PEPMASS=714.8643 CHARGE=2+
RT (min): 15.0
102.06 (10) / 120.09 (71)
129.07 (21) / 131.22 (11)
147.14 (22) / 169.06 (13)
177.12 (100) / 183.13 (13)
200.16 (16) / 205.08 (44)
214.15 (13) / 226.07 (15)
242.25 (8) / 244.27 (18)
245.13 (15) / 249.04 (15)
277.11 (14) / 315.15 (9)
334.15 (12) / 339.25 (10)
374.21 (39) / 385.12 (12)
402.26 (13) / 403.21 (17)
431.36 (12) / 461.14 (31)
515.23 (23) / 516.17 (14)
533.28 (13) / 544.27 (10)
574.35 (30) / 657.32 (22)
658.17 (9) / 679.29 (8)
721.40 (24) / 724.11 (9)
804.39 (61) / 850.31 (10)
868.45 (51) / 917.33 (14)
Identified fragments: {"y1 +K": 147.14, "y4 +GGL": 374.21, "y5 +S": 461.14, "y6 +L": 574.35, "y7 +M(ox)": 721.40, "y8 +F": 868.45, "b2 +GF": 205.08, "b3 +E": 334.15, "y1-H2O": 129.07, "y2-H2O": 242.25, "b5-NH3": 544.27, "a2": 177.12, "a5": 533.28, "imm F": 120.09}
Leading candidate: GFENLFM(ox)LSGGLK, probability 99%
Mods: oxidation on M7
Elemental formula: C65H101N15O19S
Calculated mass: 1427.7119 Da
Error: +1.5 ppm
Share of listed intensity explained: 54%
Order taken from the database: G1-F2, N4-L5, G10-L12

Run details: Proteins were digested with trypsin. Instrument for these spectra: Orbitrap Fusion Lumos. Expect fragment mass errors of up to 0.5 m/z.